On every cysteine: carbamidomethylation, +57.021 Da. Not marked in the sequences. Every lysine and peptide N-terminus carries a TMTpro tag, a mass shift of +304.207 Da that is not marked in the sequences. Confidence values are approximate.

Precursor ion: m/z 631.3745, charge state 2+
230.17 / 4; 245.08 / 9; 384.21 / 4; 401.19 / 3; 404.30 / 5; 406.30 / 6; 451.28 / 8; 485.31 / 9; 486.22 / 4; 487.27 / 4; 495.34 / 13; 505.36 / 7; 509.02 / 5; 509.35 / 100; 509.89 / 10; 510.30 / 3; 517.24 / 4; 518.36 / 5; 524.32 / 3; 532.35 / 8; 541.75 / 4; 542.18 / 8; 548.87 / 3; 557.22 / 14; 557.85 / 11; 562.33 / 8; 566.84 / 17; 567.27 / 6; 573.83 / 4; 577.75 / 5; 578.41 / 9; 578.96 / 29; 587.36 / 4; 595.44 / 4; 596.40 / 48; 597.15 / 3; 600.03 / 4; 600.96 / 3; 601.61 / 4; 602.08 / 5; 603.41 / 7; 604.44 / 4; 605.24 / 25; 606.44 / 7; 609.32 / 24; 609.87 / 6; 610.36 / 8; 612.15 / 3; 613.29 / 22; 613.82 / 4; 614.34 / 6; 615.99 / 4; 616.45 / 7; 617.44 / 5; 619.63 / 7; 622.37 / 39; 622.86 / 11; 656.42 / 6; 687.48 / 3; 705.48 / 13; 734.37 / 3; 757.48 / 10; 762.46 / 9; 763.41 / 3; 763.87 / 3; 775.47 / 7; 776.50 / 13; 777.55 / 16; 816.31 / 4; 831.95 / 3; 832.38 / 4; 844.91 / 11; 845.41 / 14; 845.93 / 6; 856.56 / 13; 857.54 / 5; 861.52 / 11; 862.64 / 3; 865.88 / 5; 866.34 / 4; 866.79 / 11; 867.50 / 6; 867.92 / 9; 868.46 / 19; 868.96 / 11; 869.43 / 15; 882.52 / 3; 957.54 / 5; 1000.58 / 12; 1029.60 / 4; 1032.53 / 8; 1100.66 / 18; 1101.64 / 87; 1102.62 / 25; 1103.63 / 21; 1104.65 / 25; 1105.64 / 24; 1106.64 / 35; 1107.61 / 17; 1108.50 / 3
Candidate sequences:
#1 TVTVGVRPE, 0.99
Mods: only the fixed ones; Formula: C49[13C]7H97N13[15N]2O17; Theoretical neutral mass: 1260.7362 Da; Error: -1.4 ppm; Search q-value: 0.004; Specificity: one end was not made by the enzyme; Stretches of unproven order: P8-E9
Identified fragments: 245.08 = y2; 401.19 = y3; 557.22 = y5; 656.42 = y6; 757.48 = y7; 856.56 = y8; 406.30 = b1; 505.36 = b2; 705.48 = b4; 762.46 = b5; 861.52 = b6; 509.35 = b7 2+; 384.21 = y3-NH3; 487.27 = b2-H2O; 687.48 = b4-H2O; 1000.58 = b7-NH3; 578.41 = a3; 622.37 = precursor-H2O 2+; 763.41 = b5 isotope; 857.54 = y8 isotope; 862.64 = b6 isotope

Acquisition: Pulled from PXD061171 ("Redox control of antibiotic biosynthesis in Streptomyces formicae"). Taxon: Streptomyces formicae. Digest: trypsin. The mass spectrometer used was Orbitrap Eclipse, with CID as the fragmentation method. Fragment tolerance: 0.5 m/z.